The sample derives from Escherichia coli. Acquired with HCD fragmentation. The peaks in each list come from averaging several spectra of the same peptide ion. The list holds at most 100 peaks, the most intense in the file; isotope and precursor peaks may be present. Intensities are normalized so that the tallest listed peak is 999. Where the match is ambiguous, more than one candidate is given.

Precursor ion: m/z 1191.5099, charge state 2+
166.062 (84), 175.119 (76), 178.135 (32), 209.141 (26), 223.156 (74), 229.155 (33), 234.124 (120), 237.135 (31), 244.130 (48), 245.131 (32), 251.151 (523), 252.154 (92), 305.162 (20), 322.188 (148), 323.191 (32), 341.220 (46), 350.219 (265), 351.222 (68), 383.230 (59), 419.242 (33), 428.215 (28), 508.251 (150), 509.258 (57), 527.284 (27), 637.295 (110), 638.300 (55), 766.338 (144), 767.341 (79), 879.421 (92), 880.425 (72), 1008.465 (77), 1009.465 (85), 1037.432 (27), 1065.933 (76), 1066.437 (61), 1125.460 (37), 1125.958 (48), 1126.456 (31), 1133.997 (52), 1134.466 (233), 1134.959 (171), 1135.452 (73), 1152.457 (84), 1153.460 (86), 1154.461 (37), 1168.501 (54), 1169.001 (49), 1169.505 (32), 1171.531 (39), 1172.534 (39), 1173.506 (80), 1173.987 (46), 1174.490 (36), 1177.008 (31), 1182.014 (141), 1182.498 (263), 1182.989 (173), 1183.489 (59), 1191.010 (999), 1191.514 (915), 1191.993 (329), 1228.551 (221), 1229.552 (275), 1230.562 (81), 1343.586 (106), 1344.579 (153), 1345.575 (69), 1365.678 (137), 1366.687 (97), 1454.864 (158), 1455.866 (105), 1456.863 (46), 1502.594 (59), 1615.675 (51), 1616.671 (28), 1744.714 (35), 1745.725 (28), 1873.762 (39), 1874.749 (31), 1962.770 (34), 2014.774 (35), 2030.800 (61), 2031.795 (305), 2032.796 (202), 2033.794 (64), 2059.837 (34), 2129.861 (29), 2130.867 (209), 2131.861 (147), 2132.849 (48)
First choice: LHVCGNNPTCDGYEIEEGEFR
P(correct): 99%
Next best: none found
Formula: C100H148N28O36S2
Theoretical neutral mass: 2381.0052 Da
Matched intensity: 47%
Order taken from the database: L1-H2, C4-C10, G18-E19
Interpreted peaks: 175.119 (y1), 209.141 (internal HV-CO), 223.156 (a2), 237.135 (internal HV), 251.151 (b2), 252.154 (b2 iso1), 305.162 (y2-NH3), 322.188 (y2), 323.191 (y2 iso1), 350.219 (b3), 351.222 (b3 iso1), 508.251 (y4), 509.258 (y4 iso1), 637.295 (y5), 638.300 (y5 iso1), 766.338 (y6), 767.341 (y6 iso1), 879.421 (y7), 880.425 (y7 iso1), 1008.465 (y8), 1009.465 (y8 iso1), 1171.531 (y9), 1172.534 (y9 iso1), 1182.498 (parent-H2O 2+), 1182.989 (parent-H2O 2+ iso1), 1183.489 (parent-H2O 2+ iso2), 1191.514 (parent 2+), 1228.551 (y10), 1229.552 (y10 iso1), 1230.562 (y10 iso2), 1343.586 (y11), 1344.579 (y11 iso1), 1345.575 (y11 iso2)